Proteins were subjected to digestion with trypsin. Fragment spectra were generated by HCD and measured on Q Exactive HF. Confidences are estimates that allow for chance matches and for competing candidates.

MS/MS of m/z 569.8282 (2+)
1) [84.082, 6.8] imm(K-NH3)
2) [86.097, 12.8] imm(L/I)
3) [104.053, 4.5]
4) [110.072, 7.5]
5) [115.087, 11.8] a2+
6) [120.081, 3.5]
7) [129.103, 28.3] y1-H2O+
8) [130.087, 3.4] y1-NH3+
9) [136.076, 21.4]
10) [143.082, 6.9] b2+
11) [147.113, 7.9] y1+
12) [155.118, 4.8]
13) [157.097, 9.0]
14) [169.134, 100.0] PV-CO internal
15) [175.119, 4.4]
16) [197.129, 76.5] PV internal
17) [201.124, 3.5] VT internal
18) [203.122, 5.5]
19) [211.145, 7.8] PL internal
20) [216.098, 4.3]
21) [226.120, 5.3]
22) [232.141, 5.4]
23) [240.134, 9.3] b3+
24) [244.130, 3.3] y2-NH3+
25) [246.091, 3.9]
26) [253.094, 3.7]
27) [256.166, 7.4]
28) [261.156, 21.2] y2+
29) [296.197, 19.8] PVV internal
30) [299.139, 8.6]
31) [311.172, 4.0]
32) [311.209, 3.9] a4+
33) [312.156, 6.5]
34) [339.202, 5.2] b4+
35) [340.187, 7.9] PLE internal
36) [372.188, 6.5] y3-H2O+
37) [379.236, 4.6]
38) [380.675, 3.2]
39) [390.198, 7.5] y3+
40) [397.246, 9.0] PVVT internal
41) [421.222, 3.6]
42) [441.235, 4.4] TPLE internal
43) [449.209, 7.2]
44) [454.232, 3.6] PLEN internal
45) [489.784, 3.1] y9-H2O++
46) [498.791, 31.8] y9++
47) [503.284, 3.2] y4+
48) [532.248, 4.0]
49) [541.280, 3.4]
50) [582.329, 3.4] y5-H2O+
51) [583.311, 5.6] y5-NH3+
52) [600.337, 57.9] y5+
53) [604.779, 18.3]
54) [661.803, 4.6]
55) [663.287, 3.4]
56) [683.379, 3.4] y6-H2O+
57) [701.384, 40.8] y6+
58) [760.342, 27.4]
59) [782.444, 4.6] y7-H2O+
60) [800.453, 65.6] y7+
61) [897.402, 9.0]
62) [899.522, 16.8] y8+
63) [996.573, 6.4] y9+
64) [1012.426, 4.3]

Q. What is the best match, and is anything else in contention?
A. AAPVVTPLENK (confidence 0.99)

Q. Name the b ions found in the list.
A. b2, b3 and b4.

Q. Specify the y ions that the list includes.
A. y1, y2, y3, y4, y5, y6, y7, y8 and y9.